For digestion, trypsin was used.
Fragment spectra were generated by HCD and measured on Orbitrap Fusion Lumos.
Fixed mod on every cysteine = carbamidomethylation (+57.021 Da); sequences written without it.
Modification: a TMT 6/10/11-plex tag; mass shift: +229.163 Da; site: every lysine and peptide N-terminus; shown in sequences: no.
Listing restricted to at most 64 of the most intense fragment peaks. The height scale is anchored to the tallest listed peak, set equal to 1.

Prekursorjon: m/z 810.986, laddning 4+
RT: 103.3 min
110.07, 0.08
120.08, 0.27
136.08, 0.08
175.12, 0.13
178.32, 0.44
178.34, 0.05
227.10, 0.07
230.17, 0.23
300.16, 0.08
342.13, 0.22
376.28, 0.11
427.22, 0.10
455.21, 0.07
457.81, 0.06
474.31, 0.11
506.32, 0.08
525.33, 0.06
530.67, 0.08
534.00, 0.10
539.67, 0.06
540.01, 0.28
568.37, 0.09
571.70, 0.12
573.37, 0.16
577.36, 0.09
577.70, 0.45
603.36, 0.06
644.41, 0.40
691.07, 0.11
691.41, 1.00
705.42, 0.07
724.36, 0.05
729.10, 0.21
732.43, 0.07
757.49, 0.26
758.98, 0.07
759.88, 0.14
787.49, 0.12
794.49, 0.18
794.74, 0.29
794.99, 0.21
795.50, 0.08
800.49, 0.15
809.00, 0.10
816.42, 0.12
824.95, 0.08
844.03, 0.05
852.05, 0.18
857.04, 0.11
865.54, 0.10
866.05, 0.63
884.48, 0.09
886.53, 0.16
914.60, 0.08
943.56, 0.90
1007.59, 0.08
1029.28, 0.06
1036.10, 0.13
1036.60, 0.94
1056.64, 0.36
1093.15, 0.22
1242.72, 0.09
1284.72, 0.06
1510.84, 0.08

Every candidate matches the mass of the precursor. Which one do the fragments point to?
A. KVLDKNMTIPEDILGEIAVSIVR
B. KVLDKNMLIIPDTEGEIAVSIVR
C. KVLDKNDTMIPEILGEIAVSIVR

Answer A: KVLDKNMTIPEDILGEIAVSIVR. The matched b and y ions number 21 for A, 12 for B and 15 for C.

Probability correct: 99%
Marked peaks:
  175.12 y1
  227.10 PE internal
  230.17 whole tag
  300.16 LGE internal
  342.13 PED internal
  455.21 IPED internal
  457.81 b4++
  474.31 y4
  506.32 b7+++
  540.01 b8+++
  573.37 y5
  577.70 b9+++
  644.41 y6
  691.41 b12+++
  729.10 b13+++
  757.49 y7
  758.98 b7++
  800.49 b8-H2O++
  857.04 b9-H2O++
  866.05 b9++
  886.53 y8
  914.60 b4
  943.56 y9
  1036.60 b12++
  1056.64 y10
  1093.15 b13++
  1242.72 b16++
  1510.84 y14